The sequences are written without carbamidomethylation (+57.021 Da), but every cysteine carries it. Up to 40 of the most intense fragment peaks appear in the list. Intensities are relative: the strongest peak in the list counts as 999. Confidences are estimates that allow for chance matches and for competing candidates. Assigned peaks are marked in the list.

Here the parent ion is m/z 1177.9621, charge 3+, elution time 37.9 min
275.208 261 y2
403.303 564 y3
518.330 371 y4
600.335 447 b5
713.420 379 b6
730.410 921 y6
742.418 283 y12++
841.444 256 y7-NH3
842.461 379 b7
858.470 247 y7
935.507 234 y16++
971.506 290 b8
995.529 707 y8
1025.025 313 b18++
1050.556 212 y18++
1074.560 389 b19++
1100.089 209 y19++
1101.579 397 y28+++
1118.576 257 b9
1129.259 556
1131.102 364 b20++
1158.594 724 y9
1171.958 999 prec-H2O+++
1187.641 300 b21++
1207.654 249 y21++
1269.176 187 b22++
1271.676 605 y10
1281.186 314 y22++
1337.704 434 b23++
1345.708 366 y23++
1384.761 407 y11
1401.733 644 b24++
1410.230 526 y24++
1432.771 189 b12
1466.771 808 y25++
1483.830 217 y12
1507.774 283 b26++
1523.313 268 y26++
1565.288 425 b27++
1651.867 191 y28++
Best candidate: TKEQILEEFSKVTEGLTDVILYHQPDDKKK - 99%
Elemental formula: C158H255N39O52 | Theoretical neutral mass: 3530.8508 Da | Precursor error: +3.9 ppm | Explained intensity: 97% | Bonds covered: 20 of 29 | Protein's organism: Homo sapiens | Neutral mass: 3530.864 Da | Residues the ladder does not order: T1-K2, E3-Q4, S10-K11, T13-E14, G15-D18, P25-D26

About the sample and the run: Species: Homo sapiens. The sample: strain: HEK293T; material: cells; treatment: control immunoprecipitation. Protein digestion was performed with trypsin. The fragmentation method was HCD.